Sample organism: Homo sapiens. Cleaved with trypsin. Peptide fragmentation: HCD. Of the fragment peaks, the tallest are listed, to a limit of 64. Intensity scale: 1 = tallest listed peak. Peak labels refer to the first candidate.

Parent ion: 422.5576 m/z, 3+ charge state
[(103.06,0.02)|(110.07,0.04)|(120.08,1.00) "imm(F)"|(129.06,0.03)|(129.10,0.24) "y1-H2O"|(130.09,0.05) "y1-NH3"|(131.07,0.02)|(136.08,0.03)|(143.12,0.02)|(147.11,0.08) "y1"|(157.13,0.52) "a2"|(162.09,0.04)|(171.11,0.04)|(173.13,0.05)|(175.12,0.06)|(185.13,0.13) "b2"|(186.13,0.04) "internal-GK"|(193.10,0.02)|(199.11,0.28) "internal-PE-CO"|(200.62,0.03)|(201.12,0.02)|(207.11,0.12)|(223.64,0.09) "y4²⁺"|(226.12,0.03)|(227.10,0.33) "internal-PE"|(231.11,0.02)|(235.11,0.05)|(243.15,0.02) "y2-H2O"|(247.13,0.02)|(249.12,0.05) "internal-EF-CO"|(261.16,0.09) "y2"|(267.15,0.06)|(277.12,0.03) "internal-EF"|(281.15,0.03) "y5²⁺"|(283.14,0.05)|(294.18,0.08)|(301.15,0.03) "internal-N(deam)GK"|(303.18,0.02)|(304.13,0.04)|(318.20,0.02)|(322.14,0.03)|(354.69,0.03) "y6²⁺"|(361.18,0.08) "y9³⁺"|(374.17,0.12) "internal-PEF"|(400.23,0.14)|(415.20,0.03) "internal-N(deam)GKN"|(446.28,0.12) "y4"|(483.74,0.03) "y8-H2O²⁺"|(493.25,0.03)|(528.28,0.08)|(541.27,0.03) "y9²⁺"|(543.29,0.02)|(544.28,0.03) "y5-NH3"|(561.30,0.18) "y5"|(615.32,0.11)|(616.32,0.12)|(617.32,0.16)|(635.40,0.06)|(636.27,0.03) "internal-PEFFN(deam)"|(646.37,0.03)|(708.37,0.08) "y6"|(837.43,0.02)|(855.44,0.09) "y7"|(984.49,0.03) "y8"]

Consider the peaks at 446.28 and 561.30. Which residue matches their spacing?
Observed difference: 115.02. Matching residue: asparagine (N) with deamidation. Residue mass: 115.03.

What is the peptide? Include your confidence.
ALPEFFN(deam)GKNK
Posterior probability: 99%